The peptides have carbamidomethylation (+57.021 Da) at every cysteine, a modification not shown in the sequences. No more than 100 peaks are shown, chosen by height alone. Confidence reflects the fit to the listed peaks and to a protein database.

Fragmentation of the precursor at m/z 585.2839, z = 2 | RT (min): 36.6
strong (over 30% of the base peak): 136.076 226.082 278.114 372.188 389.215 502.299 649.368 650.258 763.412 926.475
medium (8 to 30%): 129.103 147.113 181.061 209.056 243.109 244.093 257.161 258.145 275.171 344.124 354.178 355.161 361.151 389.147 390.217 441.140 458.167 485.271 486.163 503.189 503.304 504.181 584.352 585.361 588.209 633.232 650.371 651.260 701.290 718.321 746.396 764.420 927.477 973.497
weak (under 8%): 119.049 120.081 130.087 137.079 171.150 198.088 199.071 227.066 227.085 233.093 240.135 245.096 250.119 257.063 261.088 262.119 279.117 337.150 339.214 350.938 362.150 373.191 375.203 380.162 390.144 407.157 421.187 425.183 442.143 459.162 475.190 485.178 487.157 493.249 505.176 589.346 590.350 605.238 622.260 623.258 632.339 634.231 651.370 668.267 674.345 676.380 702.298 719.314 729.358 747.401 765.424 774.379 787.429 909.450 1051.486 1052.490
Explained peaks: y1+ (147.11), y2+ (275.17), y3+ (389.22), y4+ (502.30), y5+ (649.37), y6+ (763.41), y7+ (926.48), b2+ (244.09), b3+ (407.16), b5+ (668.27), y1-H2O+ (129.10), y1-NH3+ (130.09), y2-H2O+ (257.16), y2-NH3+ (258.15), y3-NH3+ (372.19), y4-NH3+ (485.27), y5-NH3+ (632.34), y7-NH3+ (909.45), b2-H2O+ (226.08), b2-NH3+ (227.07), b3-H2O+ (389.15), b4-H2O+ (503.19), b5-H2O+ (650.26), int(NQ) (243.11), int(NY-CO) (250.12), int(NF) (262.12), int(NY) (278.11), int(NFL) (375.20), int(YNF) (425.18), immonium F (120.08), immonium Y (136.08), immonium Y 13C (137.08), b2-H2O+ 13C (227.09), b2+ 13C (245.10), int(NY) 13C (279.12), y3-NH3+ 13C (373.19), y3+ 13C (390.22), y4+ 13C (503.30), y5+ 13C (650.37), b5-H2O+ 13C (651.26), y5+ 13C2 (651.37), y6+ 13C (764.42), y6+ 13C2 (765.42), y7+ 13C (927.48)
Best match: ENYNFLNQK (prob. 99%)
Molecular formula: C52H76N14O17 | Matched intensity: 70% | Bond coverage: 7 of 8 | Organism: Homo sapiens | Measured neutral mass: 1168.553 Da

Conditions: Species: Homo sapiens. Protein cleavage by trypsin. Frag. method: HCD.